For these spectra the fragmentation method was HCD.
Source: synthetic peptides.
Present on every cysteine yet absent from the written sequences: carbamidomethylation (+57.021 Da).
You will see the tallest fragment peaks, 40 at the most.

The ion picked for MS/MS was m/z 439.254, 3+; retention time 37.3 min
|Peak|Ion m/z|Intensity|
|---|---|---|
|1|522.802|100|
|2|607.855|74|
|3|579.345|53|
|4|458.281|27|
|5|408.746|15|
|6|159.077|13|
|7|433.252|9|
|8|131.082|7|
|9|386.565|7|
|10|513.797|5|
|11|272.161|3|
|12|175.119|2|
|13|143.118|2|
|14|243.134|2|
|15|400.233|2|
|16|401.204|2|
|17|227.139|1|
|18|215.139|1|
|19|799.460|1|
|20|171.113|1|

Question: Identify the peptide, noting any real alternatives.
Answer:
  TGIEVPRQFLR	0.99

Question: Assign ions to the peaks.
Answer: 175.119 [y1+], 408.746 [y6++], 458.281 [y7++], 522.802 [y8++], 579.345 [y9++], 386.565 [y9+++], 607.855 [y10++], 159.077 [b2+], 272.161 [b3+], 401.204 [b4+], 799.460 [y6-NH3+], 400.233 [y6-NH3++], 513.797 [y8-H2O++], 131.082 [a2+], 433.252 [precursor-H2O+++], 143.118 [int GI-CO], 171.113 [int GI], 215.139 [int IE-CO], 243.134 [int IE]